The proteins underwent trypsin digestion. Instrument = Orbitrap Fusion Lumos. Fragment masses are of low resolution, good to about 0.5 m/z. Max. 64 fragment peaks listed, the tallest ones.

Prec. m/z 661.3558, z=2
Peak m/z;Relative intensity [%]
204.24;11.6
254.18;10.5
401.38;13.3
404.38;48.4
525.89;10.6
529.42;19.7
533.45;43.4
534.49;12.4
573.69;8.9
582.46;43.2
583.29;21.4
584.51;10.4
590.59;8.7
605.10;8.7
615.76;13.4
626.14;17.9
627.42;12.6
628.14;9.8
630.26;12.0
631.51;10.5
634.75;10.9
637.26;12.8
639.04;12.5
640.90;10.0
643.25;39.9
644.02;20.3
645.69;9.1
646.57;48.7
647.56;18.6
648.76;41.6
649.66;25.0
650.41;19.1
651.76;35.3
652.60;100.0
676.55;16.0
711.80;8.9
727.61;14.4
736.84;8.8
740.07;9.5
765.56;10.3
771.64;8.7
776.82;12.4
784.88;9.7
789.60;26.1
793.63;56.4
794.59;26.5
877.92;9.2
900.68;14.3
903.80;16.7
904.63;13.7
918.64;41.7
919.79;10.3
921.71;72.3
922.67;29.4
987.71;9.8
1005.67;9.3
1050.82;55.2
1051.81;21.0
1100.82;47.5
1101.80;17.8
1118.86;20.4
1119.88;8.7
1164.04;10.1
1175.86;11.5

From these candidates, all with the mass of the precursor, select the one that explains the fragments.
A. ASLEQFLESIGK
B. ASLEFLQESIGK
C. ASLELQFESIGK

Chosen: A (ASLEQFLESIGK). Compare the matched b and y ions: 19 for A, 15 for B and 15 for C.

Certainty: 99%
Marked peaks: 204.24 = y2, 404.38 = y4, 533.45 = y5, 646.57 = y6, 793.63 = y7, 921.71 = y8, 1050.82 = y9, 582.46 = y10^2+, 626.14 = y11^2+, 401.38 = b4, 529.42 = b5, 676.55 = b6, 789.60 = b7, 918.64 = b8, 1005.67 = b9, 1118.86 = b10, 1175.86 = b11, 771.64 = b7-H2O, 900.68 = b8-H2O, 987.71 = b9-H2O, 1100.82 = b10-H2O, 652.60 = parent-H2O^2+, 534.49 = y5 M+1, 647.56 = y6 M+1, 794.59 = y7 M+1, 919.79 = b8 M+1, 922.67 = y8 M+1, 1051.81 = y9 M+1, 1101.80 = b10-H2O M+1, 1119.88 = b10 M+1